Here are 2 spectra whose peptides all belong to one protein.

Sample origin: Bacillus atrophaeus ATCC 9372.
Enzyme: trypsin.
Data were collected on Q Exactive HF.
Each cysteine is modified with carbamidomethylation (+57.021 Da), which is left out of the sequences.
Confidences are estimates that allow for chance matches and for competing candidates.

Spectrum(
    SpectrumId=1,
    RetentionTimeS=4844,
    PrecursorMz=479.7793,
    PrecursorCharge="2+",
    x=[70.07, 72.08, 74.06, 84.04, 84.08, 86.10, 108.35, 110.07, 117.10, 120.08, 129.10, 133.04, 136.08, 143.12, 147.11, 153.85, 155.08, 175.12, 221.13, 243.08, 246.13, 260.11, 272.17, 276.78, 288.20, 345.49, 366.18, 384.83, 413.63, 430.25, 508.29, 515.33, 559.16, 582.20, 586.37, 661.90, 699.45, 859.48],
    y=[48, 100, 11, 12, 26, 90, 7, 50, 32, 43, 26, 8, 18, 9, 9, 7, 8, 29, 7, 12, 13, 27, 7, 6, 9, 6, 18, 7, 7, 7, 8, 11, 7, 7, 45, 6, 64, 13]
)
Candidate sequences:
1) VCLANIIR (99%)
Fragment ions:
m/z 72.08: imm(V)
m/z 86.10: imm(L/I)
m/z 699.45: y6
m/z 586.37: y5
m/z 175.12: y1
m/z 260.11: b2
m/z 859.48: y7
m/z 515.33: y4
m/z 288.20: y2
m/z 133.04: imm(C(cam))
m/z 430.25: y7++

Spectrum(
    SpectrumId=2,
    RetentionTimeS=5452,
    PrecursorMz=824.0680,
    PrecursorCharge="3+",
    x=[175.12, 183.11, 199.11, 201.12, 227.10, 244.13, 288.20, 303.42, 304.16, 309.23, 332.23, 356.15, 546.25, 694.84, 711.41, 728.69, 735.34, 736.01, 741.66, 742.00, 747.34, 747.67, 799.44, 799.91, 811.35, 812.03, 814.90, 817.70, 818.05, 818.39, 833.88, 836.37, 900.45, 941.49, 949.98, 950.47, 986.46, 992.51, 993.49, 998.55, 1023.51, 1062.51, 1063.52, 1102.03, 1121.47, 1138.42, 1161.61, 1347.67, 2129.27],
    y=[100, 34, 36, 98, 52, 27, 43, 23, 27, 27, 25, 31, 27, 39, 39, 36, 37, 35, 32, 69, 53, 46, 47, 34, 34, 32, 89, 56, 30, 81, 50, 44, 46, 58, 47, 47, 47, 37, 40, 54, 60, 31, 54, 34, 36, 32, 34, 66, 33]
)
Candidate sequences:
1) GTEHFVSDLHGEYQAFQHVLR (99%)
Fragment ions:
m/z 175.12: y1
m/z 818.39: p-NH3+++
m/z 1347.67: y11
m/z 1023.51: y17++
m/z 998.55: y8
m/z 986.46: b9
m/z 949.98: y16++
m/z 900.45: y15++
m/z 836.37: b15++
m/z 288.20: y2
m/z 1161.61: y9

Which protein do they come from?
Fructose-1,6-bisphosphatase class 3 (fbp, A0ABN3ZEW6).

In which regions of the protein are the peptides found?
GTEHFVSDLHGEYQAFQHVLR (35-55), VCLANIIR (239-246).

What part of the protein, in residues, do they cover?
The coverage comes to 29 of 641 residues, or 5%.